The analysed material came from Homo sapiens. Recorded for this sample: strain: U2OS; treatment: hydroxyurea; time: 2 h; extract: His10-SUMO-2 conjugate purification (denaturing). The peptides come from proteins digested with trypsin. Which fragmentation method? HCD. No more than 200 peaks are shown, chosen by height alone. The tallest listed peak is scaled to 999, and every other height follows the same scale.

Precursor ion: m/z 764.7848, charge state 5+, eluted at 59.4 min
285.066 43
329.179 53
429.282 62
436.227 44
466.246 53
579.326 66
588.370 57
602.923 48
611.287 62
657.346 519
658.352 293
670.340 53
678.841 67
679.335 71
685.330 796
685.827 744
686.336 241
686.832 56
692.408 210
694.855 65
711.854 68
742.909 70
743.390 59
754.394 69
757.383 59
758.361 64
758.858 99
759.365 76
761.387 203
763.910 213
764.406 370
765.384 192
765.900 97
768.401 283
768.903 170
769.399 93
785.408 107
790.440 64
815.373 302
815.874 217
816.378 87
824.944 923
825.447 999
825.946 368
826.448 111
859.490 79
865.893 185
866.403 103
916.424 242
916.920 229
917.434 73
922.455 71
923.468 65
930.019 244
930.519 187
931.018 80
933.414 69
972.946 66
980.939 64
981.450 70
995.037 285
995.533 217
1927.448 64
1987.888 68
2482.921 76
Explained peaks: 657.346 -> y6, 329.179 -> y6^2, 785.408 -> y7 +Q, 922.455 -> y8 +H, 758.361 -> y13^2, 815.373 -> y14^2 +N, 865.893 -> y15^2 +T, 916.424 -> y16^2 +T, 611.287 -> y16^3, 980.939 -> y17^2 +E, 579.326 -> b6, 692.408 -> b7 +L, 694.855 -> b13^2, 768.401 -> b14^2 +F, 824.944 -> b15^2 +L, 930.019 -> b17^2 +PL, 658.352 -> y6 iso1, 758.858 -> y13^2 iso1, 759.365 -> y13^2 iso2, 768.903 -> b14^2 iso1, 769.399 -> b14^2 iso2, 815.874 -> y14^2 iso1, 816.378 -> y14^2 iso2, 825.447 -> b15^2 iso1, 825.946 -> b15^2 iso2, 826.448 -> b15^2 iso3, 916.920 -> y16^2 iso1, 930.519 -> b17^2 iso1, 931.018 -> b17^2 iso2
Candidate sequences:
1) LLGSHALPAEQRDFLPLETTNNNNNHHQPGAWAR as its M+1 isotope - 90%
Chemical formula: C166H252N54O51; Calculated monoisotopic mass: 3817.8785 Da; Protein match: Terminal nucleotidyltransferase 4B (TENT4B, Q8NDF8); Residues: 8-41; Species: Homo sapiens; Observed mass: 3818.888 Da (M+1 peak)